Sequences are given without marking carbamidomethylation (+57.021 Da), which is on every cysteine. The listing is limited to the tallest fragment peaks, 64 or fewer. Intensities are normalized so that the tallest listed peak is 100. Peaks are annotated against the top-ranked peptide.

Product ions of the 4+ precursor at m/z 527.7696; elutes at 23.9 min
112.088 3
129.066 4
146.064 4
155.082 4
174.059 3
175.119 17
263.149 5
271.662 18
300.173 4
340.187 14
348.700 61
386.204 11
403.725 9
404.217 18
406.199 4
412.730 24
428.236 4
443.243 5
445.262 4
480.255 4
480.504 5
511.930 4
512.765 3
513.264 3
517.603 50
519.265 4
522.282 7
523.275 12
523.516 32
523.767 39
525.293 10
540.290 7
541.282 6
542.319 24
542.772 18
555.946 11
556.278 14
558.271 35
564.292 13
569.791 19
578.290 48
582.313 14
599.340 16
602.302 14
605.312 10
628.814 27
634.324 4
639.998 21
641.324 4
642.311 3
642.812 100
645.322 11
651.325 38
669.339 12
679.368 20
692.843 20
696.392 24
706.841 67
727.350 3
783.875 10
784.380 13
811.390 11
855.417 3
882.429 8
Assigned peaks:
- 642.812: b13^2
- 706.841: b14^2
- 348.700: y7^2
- 517.603: y17^3
- 578.290: b12^2
- 523.767: precursor-NH3^4+i
- 523.516: precursor-NH3^4
- 412.730: y8^2
- 696.392: y7
- 542.319: y5
- 679.368: y7-NH3
- 569.791: y12^2
- 271.662: y5^2
- 404.217: y8-NH3^2
- 542.772: b11^2
- 175.119: y1
- 599.340: y6
- 582.313: y6-NH3
- 340.187: y7-NH3^2
- 784.380: b16^2+i
- 523.275: precursor-H2O^4
- 669.339: y15^2
- 645.322: b20^3
- 386.204: b6^2
- 811.390: b7-NH3
- 525.293: y5-NH3
- 783.875: b16^2
- 605.312: y13^2
- 882.429: b8-NH3
- 522.282: int. PGPGGR
- 541.282: y11^2
- 263.149: y5-NH3^2
- 406.199: b7-NH3^2
- 129.066: int. GA
- 300.173: y6^2
- 445.262: y4
- 155.082: int. PG
- 428.236: y4-NH3
- 112.088: imm R-NH3
- 513.264: y10^2+i
- 512.765: y10^2
Best hit: [Carbamyl]-MIRNGRGAAGGAEQPGPGGRR (probable)
Modified residues: carbamylation on the N-terminus
Calculated mass: 2107.0566 Da
Intensity explained: 75%
Bond coverage: 13 of 20
Measured neutral mass: 2107.049 Da
Order not fixed by the main ion series: M1-N4, G5-R6, G7-A8, G18-R20

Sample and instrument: Taxon: Homo sapiens. The sample was digested using trypsin. Tandem mass spectra were obtained by HCD.